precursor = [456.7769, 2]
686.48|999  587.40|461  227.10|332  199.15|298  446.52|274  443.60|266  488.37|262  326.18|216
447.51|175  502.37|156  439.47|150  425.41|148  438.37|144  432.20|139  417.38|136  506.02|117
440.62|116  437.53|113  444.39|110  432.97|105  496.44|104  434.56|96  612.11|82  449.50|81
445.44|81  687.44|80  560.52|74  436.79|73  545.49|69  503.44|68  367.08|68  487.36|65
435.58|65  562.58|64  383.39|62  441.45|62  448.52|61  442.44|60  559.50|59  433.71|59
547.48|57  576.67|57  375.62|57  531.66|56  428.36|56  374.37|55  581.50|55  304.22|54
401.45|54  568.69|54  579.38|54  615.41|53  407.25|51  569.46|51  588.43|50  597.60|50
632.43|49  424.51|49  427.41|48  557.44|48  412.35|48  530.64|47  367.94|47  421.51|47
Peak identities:
- 304.22: y2+
- 417.38: y3+
- 488.37: y4+
- 587.40: y5+
- 686.48: y6+
- 227.10: b2+
- 326.18: b3+
- 425.41: b4+
- 496.44: b5+
- 407.25: b4-H2O+
- 199.15: a2+
- 588.43: y5+ 13C
- 687.44: y6+ 13C
Top candidate: (+26)-SIVVAIER (more likely than not)
Neutral mass: 911.539 Da

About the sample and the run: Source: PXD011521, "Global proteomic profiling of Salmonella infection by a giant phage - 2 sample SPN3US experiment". Proteolysis was carried out with trypsin. Mass spectrometer: LTQ Orbitrap Velos. Fragment tolerance: 0.5 m/z.